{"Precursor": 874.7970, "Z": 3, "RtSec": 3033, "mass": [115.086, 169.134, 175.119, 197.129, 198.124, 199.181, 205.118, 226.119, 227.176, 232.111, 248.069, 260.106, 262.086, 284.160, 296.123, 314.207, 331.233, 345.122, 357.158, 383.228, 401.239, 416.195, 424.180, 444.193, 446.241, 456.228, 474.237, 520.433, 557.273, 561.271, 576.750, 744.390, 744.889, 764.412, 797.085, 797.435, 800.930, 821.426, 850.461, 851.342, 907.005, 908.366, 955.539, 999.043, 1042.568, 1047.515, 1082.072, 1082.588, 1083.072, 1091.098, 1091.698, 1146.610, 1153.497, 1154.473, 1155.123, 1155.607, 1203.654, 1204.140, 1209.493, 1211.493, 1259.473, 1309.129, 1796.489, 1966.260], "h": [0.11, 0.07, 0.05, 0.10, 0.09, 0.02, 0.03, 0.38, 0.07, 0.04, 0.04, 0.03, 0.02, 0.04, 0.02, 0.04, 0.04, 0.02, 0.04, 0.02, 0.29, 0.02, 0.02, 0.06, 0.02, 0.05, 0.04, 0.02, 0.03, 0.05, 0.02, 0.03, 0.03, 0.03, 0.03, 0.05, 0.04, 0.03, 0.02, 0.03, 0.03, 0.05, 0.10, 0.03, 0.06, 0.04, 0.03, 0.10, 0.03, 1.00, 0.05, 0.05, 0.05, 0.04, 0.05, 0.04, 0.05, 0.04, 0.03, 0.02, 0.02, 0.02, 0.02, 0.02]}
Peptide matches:
- DTPQPSSPLVLQVGRPEQGAVGPHR - 98%
Calculated monoisotopic mass: 2621.3674 Da
Explained intensity: 55%
From protein: Retinitis pigmentosa 1-like 1 protein (RP1L1, Q8IWN7)
Organism: Homo sapiens
Peak labels: 1091.098 (y21^2), 226.119 (int PQ), 955.539 (y18^2), 1082.588 (y21-17^2), 198.124 (int PQ-28), 1042.568 (y20^2), 175.119 (y1), 1146.610 (y22-17^2), 1155.123 (y22^2), 1203.654 (y11), 800.930 (y15^2), 1047.515 (y10), 744.889 (y14^2+i), 205.118 (y3^2), 999.043 (y19^2), 821.426 (y8), 744.390 (y14^2), 907.005 (y17^2), 1082.072 (y21-18^2), 850.461 (y16^2), 296.123 (b3-18), 424.180 (b4-18)

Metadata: The sample material stems from Homo sapiens. Recorded for this sample: clinical group: histologically normal; time: adult; material: retina; extract: basic reversed-phase peptide fractionation; method: basic reversed-phase fractionation, LTQ Orbitrap Elite; fraction: 13. The protease used was trypsin. Ion dissociation was performed by HCD.